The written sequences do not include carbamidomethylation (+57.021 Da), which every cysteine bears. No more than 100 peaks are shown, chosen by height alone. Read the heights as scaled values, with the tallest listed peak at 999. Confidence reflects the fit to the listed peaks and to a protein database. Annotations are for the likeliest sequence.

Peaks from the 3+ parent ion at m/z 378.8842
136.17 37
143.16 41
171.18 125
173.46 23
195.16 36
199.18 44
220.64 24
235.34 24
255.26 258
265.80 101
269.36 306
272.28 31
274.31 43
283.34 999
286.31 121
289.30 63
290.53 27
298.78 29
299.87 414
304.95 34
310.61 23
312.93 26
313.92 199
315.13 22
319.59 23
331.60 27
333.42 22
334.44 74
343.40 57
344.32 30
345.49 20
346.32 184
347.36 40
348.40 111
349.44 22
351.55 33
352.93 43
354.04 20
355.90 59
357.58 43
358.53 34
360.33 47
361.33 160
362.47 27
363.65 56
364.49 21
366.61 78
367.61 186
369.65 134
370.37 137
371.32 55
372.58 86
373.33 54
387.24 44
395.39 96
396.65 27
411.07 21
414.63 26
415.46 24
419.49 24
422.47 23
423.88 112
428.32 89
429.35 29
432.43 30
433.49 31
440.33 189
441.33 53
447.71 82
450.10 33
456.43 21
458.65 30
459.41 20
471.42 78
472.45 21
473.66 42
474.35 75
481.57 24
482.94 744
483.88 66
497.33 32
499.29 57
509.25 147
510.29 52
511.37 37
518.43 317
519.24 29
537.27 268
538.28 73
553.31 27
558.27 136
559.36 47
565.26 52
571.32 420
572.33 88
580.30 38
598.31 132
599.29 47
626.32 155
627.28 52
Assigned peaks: 171.18 -> b2 | 269.36 -> y5++ | 299.87 -> b6++ | 348.40 -> b7++ | 440.33 -> y4 | 441.33 -> y4 isotope | 482.94 -> y9++ | 518.43 -> y10++ | 537.27 -> y5 | 538.28 -> y5 isotope | 598.31 -> b6 | 599.29 -> b6 isotope
Best hit: VAVRGDPPAPR, probability 99%
Mods: none
Elemental formula: C49H83N17O14
Calculated mass: 1133.6305 Da
Precursor mass error: +0.2 ppm
Intensity explained: 30%
Cleavages seen: 4 of 10
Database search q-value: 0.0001
Neutral mass: 1133.631 Da

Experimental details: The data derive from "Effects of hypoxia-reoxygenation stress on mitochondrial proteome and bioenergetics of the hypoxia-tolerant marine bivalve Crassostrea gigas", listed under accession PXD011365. The sample originates from Magallana gigas. Proteins were proteolysed with trypsin. Fragment m/z values are accurate only to about 0.5.